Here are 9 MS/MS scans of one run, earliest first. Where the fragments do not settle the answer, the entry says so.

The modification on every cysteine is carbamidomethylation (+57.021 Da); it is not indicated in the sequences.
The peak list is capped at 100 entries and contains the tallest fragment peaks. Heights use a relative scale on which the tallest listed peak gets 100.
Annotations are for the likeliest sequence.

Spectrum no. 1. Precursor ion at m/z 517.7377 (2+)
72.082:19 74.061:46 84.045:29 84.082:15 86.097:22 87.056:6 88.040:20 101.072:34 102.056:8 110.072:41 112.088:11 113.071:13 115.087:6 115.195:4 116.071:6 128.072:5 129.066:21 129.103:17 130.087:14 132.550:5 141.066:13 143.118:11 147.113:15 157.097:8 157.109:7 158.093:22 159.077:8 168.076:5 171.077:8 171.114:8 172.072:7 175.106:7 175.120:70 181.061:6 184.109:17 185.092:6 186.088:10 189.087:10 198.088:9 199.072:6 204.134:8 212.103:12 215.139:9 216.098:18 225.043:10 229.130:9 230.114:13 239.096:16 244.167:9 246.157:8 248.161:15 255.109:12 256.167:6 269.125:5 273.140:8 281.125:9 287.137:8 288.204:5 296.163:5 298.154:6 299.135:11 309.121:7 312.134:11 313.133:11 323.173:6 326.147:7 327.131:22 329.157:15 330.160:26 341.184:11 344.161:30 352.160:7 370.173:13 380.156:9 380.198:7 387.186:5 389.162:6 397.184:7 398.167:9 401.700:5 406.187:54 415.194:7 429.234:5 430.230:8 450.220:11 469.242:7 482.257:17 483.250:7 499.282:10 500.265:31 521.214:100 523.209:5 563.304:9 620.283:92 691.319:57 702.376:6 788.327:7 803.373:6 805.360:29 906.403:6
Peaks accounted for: 175.120 -> y1 +R, 246.157 -> y2 +A, 406.187 -> y3 +C, 521.214 -> y4 +D, 620.283 -> y5 +V, 691.319 -> y6 +A, 805.360 -> y7 +N, 906.403 -> y8 +T, 129.066 -> b2 +AG, 230.114 -> b3 +T, 344.161 -> b4 +N, 415.194 -> b5 +A, 157.109 -> y1-H2O, 158.093 -> y1-NH3, 229.130 -> y2-NH3, 389.162 -> y3-NH3, 788.327 -> y7-NH3, 212.103 -> b3-H2O, 326.147 -> b4-H2O, 327.131 -> b4-NH3, 397.184 -> b5-H2O, 398.167 -> b5-NH3, 101.072 -> a2, 141.066 -> internal GT-H2O, 143.118 -> internal AV-CO, 159.077 -> internal GT, 171.114 -> internal AV, 186.088 -> internal NA, 198.088 -> internal TN-H2O, 216.098 -> internal TN, 269.125 -> internal TNA-H2O, 287.137 -> internal TNA, 72.082 -> immonium V, 74.061 -> immonium T, 87.056 -> immonium N, 88.040 -> immonium D, 112.088 -> immonium R-NH3
Match: AGTNAVDCAR (secure, 99%)
Mods: only the fixed ones; Molecular formula: C39H67N15O16S; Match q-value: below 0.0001

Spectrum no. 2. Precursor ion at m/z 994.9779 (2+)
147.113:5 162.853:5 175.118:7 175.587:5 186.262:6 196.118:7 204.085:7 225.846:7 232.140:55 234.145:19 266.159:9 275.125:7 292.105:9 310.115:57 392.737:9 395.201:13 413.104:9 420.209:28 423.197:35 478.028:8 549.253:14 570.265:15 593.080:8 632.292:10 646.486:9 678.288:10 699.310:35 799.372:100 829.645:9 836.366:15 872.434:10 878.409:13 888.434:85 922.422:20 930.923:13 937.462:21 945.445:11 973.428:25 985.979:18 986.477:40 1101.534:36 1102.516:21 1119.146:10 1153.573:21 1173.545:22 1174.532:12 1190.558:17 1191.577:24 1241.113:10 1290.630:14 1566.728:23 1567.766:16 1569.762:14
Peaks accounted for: 147.113 -> y1 +K, 234.145 -> y2 +S, 420.209 -> y4 +GE, 549.253 -> y5 +E, 678.288 -> y6 +E, 888.434 -> y8 +PL, 1153.573 -> y10 +HK, 1290.630 -> y11 +H, 1566.728 -> y13 +FE, 937.462 -> y16++ +GHL, 310.115 -> b3 +DGH, 423.197 -> b4 +L, 570.265 -> b5 +F, 699.310 -> b6 +E, 836.366 -> b7 +H, 973.428 -> b8 +H, 1101.534 -> b9 +K, 1569.762 -> b13, 878.409 -> b15++ +GE, 292.105 -> b3-H2O, 395.201 -> a4, 985.979 -> prec-H2O++, 986.477 -> prec-NH3++, 266.159 -> internal HK, 275.125 -> internal HH
Match: DGHLFEHHKPLEEGESK (secure, 99%)
Mods: none; Molecular formula: C87H129N25O29; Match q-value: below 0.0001

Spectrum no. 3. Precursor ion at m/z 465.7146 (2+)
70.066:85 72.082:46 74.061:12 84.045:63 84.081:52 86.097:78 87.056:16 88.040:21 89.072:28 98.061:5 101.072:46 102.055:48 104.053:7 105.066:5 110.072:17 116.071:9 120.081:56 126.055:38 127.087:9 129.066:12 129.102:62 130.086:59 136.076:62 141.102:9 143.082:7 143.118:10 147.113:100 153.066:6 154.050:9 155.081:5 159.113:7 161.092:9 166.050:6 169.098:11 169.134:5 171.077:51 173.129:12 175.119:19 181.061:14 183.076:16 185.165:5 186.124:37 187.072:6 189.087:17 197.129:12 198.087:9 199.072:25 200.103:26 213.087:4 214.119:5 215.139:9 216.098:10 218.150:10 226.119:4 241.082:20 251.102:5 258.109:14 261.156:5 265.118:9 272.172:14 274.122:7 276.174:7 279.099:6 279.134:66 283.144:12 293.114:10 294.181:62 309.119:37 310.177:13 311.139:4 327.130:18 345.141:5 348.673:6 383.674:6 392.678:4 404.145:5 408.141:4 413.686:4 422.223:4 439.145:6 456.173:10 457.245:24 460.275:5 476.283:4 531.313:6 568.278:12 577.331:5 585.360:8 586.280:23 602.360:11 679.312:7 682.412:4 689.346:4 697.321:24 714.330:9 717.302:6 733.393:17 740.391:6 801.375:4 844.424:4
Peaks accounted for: 147.113 -> y1 +K, 294.181 -> y2 +F, 457.245 -> y3 +Y, 801.375 -> y6 +SQE, 345.141 -> b3 +ESQ, 129.102 -> y1-H2O, 130.086 -> y1-NH3, 568.278 -> y4-H2O, 697.321 -> y5-NH3, 348.673 -> y5-H2O++, 392.678 -> y6-NH3++, 199.072 -> b2-H2O, 327.130 -> b3-H2O, 456.173 -> b4-H2O, 102.055 -> a1, 189.087 -> a2, 84.045 -> immonium E-H2O, 84.081 -> immonium K-NH3, 101.072 -> immonium Q, 120.081 -> immonium F, 136.076 -> immonium Y
Match: ESQEYFK (secure, 99%)
Mods: none; Molecular formula: C42H59N9O15; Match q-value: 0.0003

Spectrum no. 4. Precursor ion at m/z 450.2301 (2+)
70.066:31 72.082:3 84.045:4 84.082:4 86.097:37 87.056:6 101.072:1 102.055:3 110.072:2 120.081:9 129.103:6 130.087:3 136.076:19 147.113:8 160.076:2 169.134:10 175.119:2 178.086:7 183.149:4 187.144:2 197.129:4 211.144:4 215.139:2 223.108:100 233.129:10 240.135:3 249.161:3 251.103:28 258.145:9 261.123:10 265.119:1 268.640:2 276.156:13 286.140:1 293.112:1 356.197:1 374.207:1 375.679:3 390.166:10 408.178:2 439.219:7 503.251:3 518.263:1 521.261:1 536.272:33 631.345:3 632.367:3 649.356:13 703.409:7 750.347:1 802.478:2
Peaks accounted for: 147.113 -> y1 +K, 276.156 -> y2 +E, 439.219 -> y3 +Y, 536.272 -> y4 +P, 268.640 -> y4++, 649.356 -> y5 +L, 251.103 -> b2 +SY, 129.103 -> y1-H2O, 130.087 -> y1-NH3, 258.145 -> y2-H2O, 518.263 -> y4-H2O, 631.345 -> y5-H2O, 223.108 -> a2, 183.149 -> internal LP-CO, 211.144 -> internal LP, 233.129 -> internal PY-CO, 261.123 -> internal PY, 265.119 -> internal YE-CO, 293.112 -> internal YE, 374.207 -> internal YLP, 390.166 -> internal PYE, 503.251 -> internal LPYE, 70.066 -> immonium P, 84.045 -> immonium E-H2O, 84.082 -> immonium K-NH3, 86.097 -> immonium L/I, 102.055 -> immonium E, 136.076 -> immonium Y
Match: SYLPYEK (secure, 99%)
Mods: none; Molecular formula: C43H62N8O13; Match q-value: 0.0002

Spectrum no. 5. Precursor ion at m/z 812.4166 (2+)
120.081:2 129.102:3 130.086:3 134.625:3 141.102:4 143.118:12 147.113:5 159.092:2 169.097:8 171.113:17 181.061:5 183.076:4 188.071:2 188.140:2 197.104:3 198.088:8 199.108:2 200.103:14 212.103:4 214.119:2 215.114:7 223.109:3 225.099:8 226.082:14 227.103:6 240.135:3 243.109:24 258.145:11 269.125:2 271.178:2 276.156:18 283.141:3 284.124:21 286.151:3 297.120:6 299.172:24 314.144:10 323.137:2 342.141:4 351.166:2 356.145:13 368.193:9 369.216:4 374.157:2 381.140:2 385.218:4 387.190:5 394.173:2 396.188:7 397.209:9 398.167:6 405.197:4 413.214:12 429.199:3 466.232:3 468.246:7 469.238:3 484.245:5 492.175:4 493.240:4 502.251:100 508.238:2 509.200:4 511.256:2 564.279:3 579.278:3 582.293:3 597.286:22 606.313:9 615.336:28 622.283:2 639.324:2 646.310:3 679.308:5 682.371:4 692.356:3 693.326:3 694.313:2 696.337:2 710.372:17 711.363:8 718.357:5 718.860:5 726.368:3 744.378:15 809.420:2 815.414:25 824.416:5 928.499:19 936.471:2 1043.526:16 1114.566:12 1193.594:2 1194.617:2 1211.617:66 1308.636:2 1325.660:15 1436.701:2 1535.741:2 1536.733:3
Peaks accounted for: 147.113 -> y1 +K, 276.156 -> y2 +E, 405.197 -> y3 +E, 502.251 -> y4 +P, 615.336 -> y5 +L, 744.378 -> y6 +E, 815.414 -> y7 +A, 928.499 -> y8 +L, 1043.526 -> y9 +D, 1114.566 -> y10 +A, 1211.617 -> y11 +P, 606.313 -> y11++, 1325.660 -> y12 +N, 171.113 -> b2 +VA, 299.172 -> b3 +Q, 413.214 -> b4 +N, 696.337 -> b7 +PAD, 809.420 -> b8 +L, 129.102 -> y1-H2O, 130.086 -> y1-NH3, 258.145 -> y2-H2O, 387.190 -> y3-H2O, 484.245 -> y4-H2O, 726.368 -> y6-H2O, 1308.636 -> y12-NH3, 1436.701 -> y13-NH3, 718.357 -> y13-H2O++, 396.188 -> b4-NH3, 493.240 -> b5-NH3, 564.279 -> b6-NH3, 679.308 -> b7-NH3, 143.118 -> a2, 271.178 -> a3, 385.218 -> a4, 141.102 -> internal PA-CO, 169.097 -> internal PA, 199.108 -> internal PE-CO, 200.103 -> internal AQ, 212.103 -> internal NP, 215.114 -> internal QN-CO, 227.103 -> internal PE, 243.109 -> internal QN, 283.141 -> internal NPA, 284.124 -> internal PAD, 314.144 -> internal AQN, 356.145 -> internal PEE, 397.209 -> internal PADL, 398.167 -> internal NPAD, 429.199 -> internal DLAE, 468.246 -> internal PADLA, 597.286 -> internal PADLAE, 718.860 -> y13-H2O++ isotope
Match: VAQNPADLAELPEEK (secure, 99%)
Mods: none; Molecular formula: C70H114N18O26; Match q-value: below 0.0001

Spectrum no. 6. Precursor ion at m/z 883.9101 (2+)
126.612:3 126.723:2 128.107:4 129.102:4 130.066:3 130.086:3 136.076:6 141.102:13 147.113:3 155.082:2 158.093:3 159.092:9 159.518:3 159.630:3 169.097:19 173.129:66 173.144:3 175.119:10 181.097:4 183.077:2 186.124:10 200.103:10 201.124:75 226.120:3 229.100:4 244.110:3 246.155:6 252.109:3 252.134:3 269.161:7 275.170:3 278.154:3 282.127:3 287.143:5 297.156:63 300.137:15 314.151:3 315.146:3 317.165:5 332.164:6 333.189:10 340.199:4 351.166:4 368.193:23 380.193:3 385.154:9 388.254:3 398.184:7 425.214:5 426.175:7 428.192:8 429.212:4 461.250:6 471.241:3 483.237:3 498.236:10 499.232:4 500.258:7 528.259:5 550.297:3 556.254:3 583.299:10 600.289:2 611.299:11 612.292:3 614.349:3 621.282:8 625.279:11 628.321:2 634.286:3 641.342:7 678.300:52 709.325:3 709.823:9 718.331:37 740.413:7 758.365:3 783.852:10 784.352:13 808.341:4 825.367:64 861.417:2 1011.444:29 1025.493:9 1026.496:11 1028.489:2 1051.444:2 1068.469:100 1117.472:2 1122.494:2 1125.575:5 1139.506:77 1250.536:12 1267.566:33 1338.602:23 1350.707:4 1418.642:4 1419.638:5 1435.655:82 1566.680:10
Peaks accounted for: 175.119 -> y1 +R, 246.155 -> y2 +A, 333.189 -> y3 +S, 461.250 -> y4 +Q, 621.282 -> y5 +C, 678.300 -> y6 +G, 825.367 -> y7 +F, 1011.444 -> y8 +W, 1068.469 -> y9 +G, 1139.506 -> y10 +A, 1267.566 -> y11 +Q, 634.286 -> y11++, 1338.602 -> y12 +A, 1435.655 -> y13 +P, 718.331 -> y13++, 783.852 -> y14++ +M, 201.124 -> b2 +TV, 332.164 -> b3 +M, 500.258 -> b5 +PA, 158.093 -> y1-NH3, 808.341 -> y7-NH3, 1051.444 -> y9-NH3, 1250.536 -> y11-NH3, 625.279 -> y11-H2O++, 709.325 -> y13-H2O++, 709.823 -> y13-NH3++, 314.151 -> b3-H2O, 173.129 -> a2, 141.102 -> internal PA-CO, 169.097 -> internal PA, 200.103 -> internal AQ, 229.100 -> internal MP, 244.110 -> internal GW, 297.156 -> internal PAQ, 300.137 -> internal MPA, 315.146 -> internal AGW, 368.193 -> internal PAQA, 425.214 -> internal PAQAG, 159.092 -> immonium W, 784.352 -> y14++ isotope
Match: TVMPAQAGWFGCQSAR (secure, 99%)
Mods: only the fixed ones; Molecular formula: C76H115N23O22S2; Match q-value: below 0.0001
Probable co-eluting peptide: IYNHLVPTIDYSAMK (2+), giving 147.113 -> y1, 278.154 -> y2, 528.259 -> b4, 641.342 -> b5, 740.413 -> b6, 1025.493 -> y9

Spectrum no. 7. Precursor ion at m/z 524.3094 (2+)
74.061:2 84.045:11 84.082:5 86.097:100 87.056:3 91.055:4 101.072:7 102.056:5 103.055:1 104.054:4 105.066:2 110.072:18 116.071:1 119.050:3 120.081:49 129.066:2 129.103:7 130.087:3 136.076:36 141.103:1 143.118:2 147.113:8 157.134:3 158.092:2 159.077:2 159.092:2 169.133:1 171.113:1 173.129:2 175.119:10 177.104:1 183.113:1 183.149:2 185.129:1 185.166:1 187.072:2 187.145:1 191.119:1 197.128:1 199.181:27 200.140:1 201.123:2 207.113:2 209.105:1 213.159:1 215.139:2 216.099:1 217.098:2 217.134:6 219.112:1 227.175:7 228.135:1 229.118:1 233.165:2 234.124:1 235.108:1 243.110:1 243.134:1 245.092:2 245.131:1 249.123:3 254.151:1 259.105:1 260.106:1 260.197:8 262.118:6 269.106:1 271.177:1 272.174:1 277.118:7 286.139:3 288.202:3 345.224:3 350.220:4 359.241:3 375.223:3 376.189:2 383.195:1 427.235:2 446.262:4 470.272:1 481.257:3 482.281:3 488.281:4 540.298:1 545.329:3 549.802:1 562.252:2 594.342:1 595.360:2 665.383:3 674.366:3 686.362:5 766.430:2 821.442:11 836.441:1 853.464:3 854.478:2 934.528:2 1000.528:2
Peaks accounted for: 147.113 -> y1 +K, 260.197 -> y2 +L, 375.223 -> y3 +D, 446.262 -> y4 +A, 545.329 -> y5 +V, 674.366 -> y6 +E, 821.442 -> y7 +F, 934.528 -> y8 +I, 227.175 -> b2 +II, 129.103 -> y1-H2O, 130.087 -> y1-NH3, 199.181 -> a2, 143.118 -> internal VA-CO, 159.077 -> internal AD-CO, 171.113 -> internal VA, 187.072 -> internal AD, 201.123 -> internal EV-CO, 229.118 -> internal EV, 249.123 -> internal FE-CO, 277.118 -> internal FE, 286.139 -> internal VAD, 376.189 -> internal FEV, 84.045 -> immonium E-H2O, 84.082 -> immonium K-NH3, 86.097 -> immonium L/I, 102.056 -> immonium E, 120.081 -> immonium F
Match: IIFEVADLK (secure, 99%)
Mods: none; Molecular formula: C50H82N10O14; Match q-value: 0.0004

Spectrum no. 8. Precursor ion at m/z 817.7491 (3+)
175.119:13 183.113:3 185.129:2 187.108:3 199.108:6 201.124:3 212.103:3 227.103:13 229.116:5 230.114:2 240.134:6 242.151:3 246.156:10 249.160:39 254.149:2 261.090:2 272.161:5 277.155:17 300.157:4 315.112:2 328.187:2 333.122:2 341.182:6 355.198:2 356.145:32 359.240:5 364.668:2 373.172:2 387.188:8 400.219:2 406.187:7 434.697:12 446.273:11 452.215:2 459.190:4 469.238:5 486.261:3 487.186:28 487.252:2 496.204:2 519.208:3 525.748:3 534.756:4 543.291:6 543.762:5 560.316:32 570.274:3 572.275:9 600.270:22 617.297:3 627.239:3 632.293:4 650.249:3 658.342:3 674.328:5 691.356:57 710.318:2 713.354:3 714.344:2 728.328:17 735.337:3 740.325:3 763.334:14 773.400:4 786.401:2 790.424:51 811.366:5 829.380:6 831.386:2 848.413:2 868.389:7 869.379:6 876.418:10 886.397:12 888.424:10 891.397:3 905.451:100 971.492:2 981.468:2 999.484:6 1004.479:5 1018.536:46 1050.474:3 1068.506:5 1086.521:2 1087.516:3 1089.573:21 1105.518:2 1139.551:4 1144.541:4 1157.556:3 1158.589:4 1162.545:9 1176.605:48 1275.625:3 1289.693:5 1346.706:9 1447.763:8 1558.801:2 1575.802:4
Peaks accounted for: 175.119 -> y1 +R, 246.156 -> y2 +A, 359.240 -> y3 +I, 446.273 -> y4 +S, 560.316 -> y5 +N, 691.356 -> y6 +M, 790.424 -> y7 +V, 905.451 -> y8 +D, 1018.536 -> y9 +I, 1089.573 -> y10 +A, 1176.605 -> y11 +S, 1289.693 -> y12 +I, 1346.706 -> y13 +G, 1447.763 -> y14 +T, 277.155 -> b2 +IY, 632.293 -> b5 +PEE, 763.334 -> b6 +M, 876.418 -> b7 +I, 1004.479 -> b8 +Q, 1105.518 -> b9 +T, 1162.545 -> b10 +G, 1275.625 -> b11 +I, 543.291 -> y5-NH3, 674.328 -> y6-NH3, 773.400 -> y7-NH3, 888.424 -> y8-NH3, 1158.589 -> y11-H2O, 1558.801 -> y15-NH3, 1087.516 -> b9-H2O, 1144.541 -> b10-H2O, 249.160 -> a2, 735.337 -> a6, 183.113 -> internal IS-H2O, 185.129 -> internal AI, 199.108 -> internal PE-CO, 201.124 -> internal IS, 212.103 -> internal QT-H2O, 227.103 -> internal PE, 230.114 -> internal QT, 242.151 -> internal IQ, 254.149 -> internal TGI-H2O, 261.090 -> internal EM, 272.161 -> internal TGI, 300.157 -> internal AID, 315.112 -> internal MNS-H2O, 328.187 -> internal IDV, 333.122 -> internal MNS, 356.145 -> internal PEE, 387.188 -> internal SAID, 400.219 -> internal IQTG, 487.186 -> internal PEEM, 519.208 -> internal YPEE, 600.270 -> internal PEEMI, 728.328 -> internal PEEMIQ
Match: IYPEEMIQTGISAIDVMNSIAR (secure, 99%)
Mods: none; Molecular formula: C106H175N27O35S2; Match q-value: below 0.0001

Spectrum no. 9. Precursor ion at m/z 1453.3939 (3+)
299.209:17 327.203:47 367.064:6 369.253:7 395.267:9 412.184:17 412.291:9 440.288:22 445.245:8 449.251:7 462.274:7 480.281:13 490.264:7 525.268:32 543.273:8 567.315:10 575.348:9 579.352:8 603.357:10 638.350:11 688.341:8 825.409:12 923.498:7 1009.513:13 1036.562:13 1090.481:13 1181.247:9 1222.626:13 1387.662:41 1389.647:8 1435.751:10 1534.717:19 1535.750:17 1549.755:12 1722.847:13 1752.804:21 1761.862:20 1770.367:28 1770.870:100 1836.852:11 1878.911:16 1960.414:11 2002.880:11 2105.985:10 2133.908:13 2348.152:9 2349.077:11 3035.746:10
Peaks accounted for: 480.281 -> y4, 579.352 -> y5 +V, 923.498 -> y8 +ENT, 1036.562 -> y9 +I, 1222.626 -> y10 +W, 1770.367 -> y32++, 327.203 -> b4, 440.288 -> b5 +L, 603.357 -> b6 +Y, 299.209 -> y3-H2O, 462.274 -> y4-H2O, 1761.862 -> y32-NH3++, 412.291 -> a5, 369.253 -> internal AALL, 567.315 -> internal PPTATV, 1770.870 -> y32++ isotope
Match: AAALLYSEPPTATVEEAIADFQAAHEINPDWIENTVYLGK (uncertain, 60%); or something else (uncertain, 40%)

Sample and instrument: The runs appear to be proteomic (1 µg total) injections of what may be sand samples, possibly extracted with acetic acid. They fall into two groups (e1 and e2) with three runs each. Peptides were produced with trypsin as the protease. These are HCD spectra.